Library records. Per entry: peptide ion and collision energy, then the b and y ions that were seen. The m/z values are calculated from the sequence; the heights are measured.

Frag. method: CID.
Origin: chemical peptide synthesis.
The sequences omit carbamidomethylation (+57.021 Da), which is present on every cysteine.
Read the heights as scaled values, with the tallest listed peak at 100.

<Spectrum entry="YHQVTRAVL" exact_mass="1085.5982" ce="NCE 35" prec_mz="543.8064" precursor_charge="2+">
<mz>229.658 231.170 280.182 301.130 302.207 315.156 393.206 428.725 429.188 458.309 462.275 478.259 528.257 559.356 629.304 658.425 785.405 786.483 856.442 923.542 955.511</mz>
<RelativeIntensity>1 1 1 47 6 1 4 38 38 3 18 100 5 10 1 17 2 55 4 1 2</RelativeIntensity>
<ann>"y4++" "y2" "y5++" "b2" "y3" "b5++" "b6++" "b7++" "b3" "y4" "y8++" "b8++" "b4" "y5" "b5" "y6" "b6" "y7" "b7" "y8" "b8"</ann>
</Spectrum>

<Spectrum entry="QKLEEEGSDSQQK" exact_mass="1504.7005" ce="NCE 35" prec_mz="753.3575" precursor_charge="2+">
<mz>370.245 403.230 407.701 439.696 451.217 490.262 499.287 504.217 508.730 552.246 568.739 605.289 616.276 628.330 680.305 689.328 814.394 878.385 1007.428 1016.453 1103.485 1136.470 1231.544 1249.554 1359.602</mz>
<RelativeIntensity>5 3 6 14 3 100 10 1 4 2 2 25 19 17 40 45 2 75 50 38 4 37 11 77 18</RelativeIntensity>
<ann>"b3" "y3" "b7++" "y8++" "b8++" "y4" "b4" "y9++" "b9++" "b10++" "y10++" "y5" "b11++" "b5" "b12++" "y12++" "b7" "y8" "y9" "b9" "b10" "y10" "b11" "y11" "b12"</ann>
</Spectrum>

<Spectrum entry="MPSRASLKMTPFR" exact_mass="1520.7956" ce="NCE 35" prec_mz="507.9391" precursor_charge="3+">
<mz>175.119 210.124 229.101 236.620 272.139 316.133 322.187 326.168 372.197 390.215 419.240 436.245 472.234 490.273 501.765 520.288 525.792 543.271 552.289 630.303 647.358 651.328 674.349 695.885 743.387 779.423 871.482 892.507 979.539 1002.522 1050.576</mz>
<RelativeIntensity>9 1 5 1 2 2 82 4 2 10 29 20 10 47 69 23 4 8 13 10 18 52 13 100 24 3 10 1 1 1 1</RelativeIntensity>
<ann>"y1" "y3++" "b2" "b4++" "b5++" "b3" "y2" "y5++" "b7++" "y6++" "y3" "b8++" "b4" "y8++" "b9++" "y4" "y9++" "b5" "b10++" "b6" "y11++" "y5" "b12++" "y12++" "b7" "y6" "b8" "y7" "y8" "b9" "y9"</ann>
</Spectrum>

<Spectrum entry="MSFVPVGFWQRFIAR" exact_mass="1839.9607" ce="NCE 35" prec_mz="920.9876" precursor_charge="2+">
<mz>359.240 366.148 465.217 506.309 562.269 562.312 590.822 640.357 661.338 662.410 668.337 688.883 718.359 738.417 741.871 790.468 798.413 811.951 833.932 855.467 865.428 976.548 1051.507 1123.616 1179.566 1180.637 1279.706 1335.667 1376.759 1475.827 1482.735 1595.819 1622.895 1666.856</mz>
<RelativeIntensity>7 80 19 44 27 27 28 8 8 16 15 97 12 54 13 59 13 64 12 27 40 10 3 14 6 23 8 46 100 3 5 20 8 90</RelativeIntensity>
<ann>"y3" "b3" "b4" "y4" "b5" "y8++" "y9++" "y10++" "b6" "y5" "b11++" "y11++" "b7" "y12++" "b12++" "y6" "b13++" "y13++" "b14++" "y14++" "b8" "y7" "b9" "y8" "b10" "y9" "y10" "b11" "y11" "y12" "b12" "b13" "y13" "b14"</ann>
</Spectrum>

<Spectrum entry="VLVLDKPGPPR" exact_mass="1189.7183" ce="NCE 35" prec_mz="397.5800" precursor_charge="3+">
<mz>175.119 185.116 213.160 262.153 272.172 312.228 326.200 334.721 369.224 383.247 383.714 425.312 426.246 440.256 460.284 489.790 523.299 540.339 546.332 651.394 668.434 766.421 822.508 879.505</mz>
<RelativeIntensity>1 11 14 1 1 3 1 1 1 1 4 1 1 18 1 100 1 1 4 1 1 1 1 1</RelativeIntensity>
<ann>"y1" "y3++" "b2" "y5++" "y2" "b3" "y6++" "b6++" "y3" "b7++" "y7++" "b4" "y4" "y8++" "b9++" "y9++" "y5" "b5" "y10++" "y6" "b6" "y7" "b8" "y8"</ann>
</Spectrum>

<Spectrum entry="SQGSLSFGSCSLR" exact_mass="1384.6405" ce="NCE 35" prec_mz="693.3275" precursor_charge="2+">
<mz>216.098 273.119 288.203 340.163 360.151 375.235 457.213 473.235 535.266 557.271 560.267 585.782 622.298 679.319 707.336 764.357 826.388 851.389 913.420 1011.420 1026.504 1098.452 1113.536 1170.557 1211.536 1298.616</mz>
<RelativeIntensity>6 16 2 1 2 3 2 4 5 3 3 4 7 19 2 1 15 2 28 3 7 2 100 14 4 1</RelativeIntensity>
<ann>"b2" "b3" "y2" "y6++" "b4" "y3" "y8++" "b5" "y4" "y10++" "b6" "y11++" "y5" "y6" "b7" "b8" "y7" "b9" "y8" "b10" "y9" "b11" "y10" "y11" "b12" "y12"</ann>
</Spectrum>

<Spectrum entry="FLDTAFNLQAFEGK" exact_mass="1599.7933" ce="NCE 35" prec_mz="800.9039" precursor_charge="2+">
<mz>261.160 333.177 376.187 396.716 477.234 480.245 527.272 548.271 551.282 562.790 613.314 670.828 679.341 695.340 792.425 809.383 906.468 922.467 1050.526 1053.536 1121.563 1124.573 1225.621 1268.631 1340.648 1397.674 1454.695</mz>
<RelativeIntensity>3 4 8 1 3 10 2 12 14 2 3 12 21 7 100 2 18 8 7 32 4 7 7 6 7 4 2</RelativeIntensity>
<ann>"b2" "y3" "b3" "y7++" "b4" "y4" "y9++" "b5" "y5" "y10++" "y11++" "y12++" "y6" "b6" "y7" "b7" "y8" "b8" "b9" "y9" "b10" "y10" "y11" "b11" "y12" "b12" "b13"</ann>
</Spectrum>

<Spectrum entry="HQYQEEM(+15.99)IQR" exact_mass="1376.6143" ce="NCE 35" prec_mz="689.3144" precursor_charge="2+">
<mz>266.125 303.178 411.195 416.262 429.188 475.224 481.687 556.756 557.247 563.297 620.785 692.340 815.332 821.382 949.441 962.367 1075.451 1112.504 1203.510 1240.563</mz>
<RelativeIntensity>35 11 13 8 11 1 2 1 7 12 18 1 8 18 26 4 4 100 7 14</RelativeIntensity>
<ann>"b2" "y2" "y6++" "y3" "b3" "y7++" "b7++" "y8++" "b4" "y4" "y9++" "y5" "b6" "y6" "y7" "b7" "b8" "y8" "b9" "y9"</ann>
</Spectrum>

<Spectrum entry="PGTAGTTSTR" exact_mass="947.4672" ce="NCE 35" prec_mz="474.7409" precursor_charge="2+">
<mz>155.081 175.119 256.129 276.167 283.151 327.166 347.180 363.199 397.704 464.246 586.283 622.315 673.315 693.353 794.400 851.422</mz>
<RelativeIntensity>2 14 26 17 12 53 8 14 27 100 14 100 26 29 16 8</RelativeIntensity>
<ann>"b2" "y1" "b3" "y2" "y5++" "b4" "y7++" "y3" "y8++" "y4" "b7" "y6" "b8" "y7" "y8" "y9"</ann>
</Spectrum>

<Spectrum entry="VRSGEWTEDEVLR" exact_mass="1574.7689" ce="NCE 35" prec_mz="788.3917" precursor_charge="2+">
<mz>256.177 288.203 343.209 358.180 380.695 387.271 400.230 431.219 473.225 516.314 524.259 529.273 595.260 617.291 631.341 644.794 701.336 715.352 738.857 760.384 816.400 861.431 945.442 1047.510 1060.469 1176.553 1189.512 1233.575 1288.580 1320.607 1401.664</mz>
<RelativeIntensity>3 2 1 1 1 14 2 1 1 79 1 21 3 1 21 1 1 6 3 8 3 14 20 38 100 3 25 8 12 27 18</RelativeIntensity>
<ann>"b2" "y2" "b3" "b6++" "y6++" "y3" "b4" "y7++" "b8++" "y4" "y8++" "b5" "b10++" "y10++" "y5" "b11++" "b12++" "b6" "y12++" "y6" "b7" "y7" "b8" "y8" "b9" "y9" "b10" "y10" "b11" "y11" "b12"</ann>
</Spectrum>